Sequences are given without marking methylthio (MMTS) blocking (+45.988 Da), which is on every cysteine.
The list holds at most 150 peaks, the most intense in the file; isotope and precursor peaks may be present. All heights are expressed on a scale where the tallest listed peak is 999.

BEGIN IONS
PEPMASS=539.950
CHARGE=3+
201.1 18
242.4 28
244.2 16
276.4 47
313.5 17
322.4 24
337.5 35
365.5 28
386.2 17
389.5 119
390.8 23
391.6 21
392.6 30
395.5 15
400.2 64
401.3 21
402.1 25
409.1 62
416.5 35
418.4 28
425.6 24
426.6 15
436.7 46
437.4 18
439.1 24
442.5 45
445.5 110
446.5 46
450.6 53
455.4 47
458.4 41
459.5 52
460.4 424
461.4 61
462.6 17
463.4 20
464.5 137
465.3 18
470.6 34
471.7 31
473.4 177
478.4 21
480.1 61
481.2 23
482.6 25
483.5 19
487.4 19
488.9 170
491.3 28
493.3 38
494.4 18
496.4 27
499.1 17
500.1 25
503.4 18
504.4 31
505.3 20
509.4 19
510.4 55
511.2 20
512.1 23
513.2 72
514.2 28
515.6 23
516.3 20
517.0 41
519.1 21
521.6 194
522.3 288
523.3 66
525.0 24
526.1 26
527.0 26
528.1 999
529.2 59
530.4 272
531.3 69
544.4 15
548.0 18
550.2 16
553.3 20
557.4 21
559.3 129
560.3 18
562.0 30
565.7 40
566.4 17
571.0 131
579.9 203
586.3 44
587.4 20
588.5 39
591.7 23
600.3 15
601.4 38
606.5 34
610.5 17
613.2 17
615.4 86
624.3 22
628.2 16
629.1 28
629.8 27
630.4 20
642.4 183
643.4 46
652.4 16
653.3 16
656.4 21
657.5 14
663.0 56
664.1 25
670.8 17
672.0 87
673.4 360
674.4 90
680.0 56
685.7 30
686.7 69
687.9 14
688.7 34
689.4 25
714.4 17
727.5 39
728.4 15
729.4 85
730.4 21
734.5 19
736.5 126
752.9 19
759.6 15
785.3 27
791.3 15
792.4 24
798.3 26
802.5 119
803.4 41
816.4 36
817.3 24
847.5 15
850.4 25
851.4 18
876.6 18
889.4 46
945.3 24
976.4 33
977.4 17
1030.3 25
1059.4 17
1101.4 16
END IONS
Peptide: LKAEAESSENVALEK, 0.99
Mods: none | Molecular formula: C68H116N18O27 | Monoisotopic mass: 1616.8257 Da | Share of listed intensity explained: 41% | Bond coverage: 10 of 14 | Protein: Glucosidase 2 subunit beta (BEMITA_LOCUS9244, A0A9P0AF82) | Taxon: Bemisia tabaci | Precursor neutral mass: 1616.828 Da
Annotated peaks: 242.4: b2 | 389.5: y3 | 445.5: y8++ | 460.4: y4 | 461.4: y4 isotope | 464.5: b9-H2O++ | 473.4: b9++ | 488.9: y9++ | 530.4: b10++ | 559.3: y5 | 560.3: y5 isotope | 571.0: b11-H2O++ | 579.9: b11++ or y11-H2O++ | 615.4: b12++ | 642.4: b6 | 643.4: b6 isotope | 672.0: b13++ | 673.4: y6 | 674.4: y6 isotope | 729.4: b7 | 730.4: b7 isotope | 736.5: b14++ | 802.5: y7 | 803.4: y7 isotope | 816.4: b8 | 817.3: b8 isotope | 889.4: y8

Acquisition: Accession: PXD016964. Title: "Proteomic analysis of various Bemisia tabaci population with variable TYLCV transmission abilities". Species sampled: Bemisia tabaci. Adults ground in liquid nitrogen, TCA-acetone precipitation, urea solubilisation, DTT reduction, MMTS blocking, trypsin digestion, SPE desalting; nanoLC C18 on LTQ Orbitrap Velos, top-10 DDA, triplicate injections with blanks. Recorded for this sample: material: whole adult insects; medium: cotton seedlings. The peptides result from digestion with trypsin. Acquisition was done on LTQ Orbitrap Velos. Fragment tolerance: 0.5 m/z.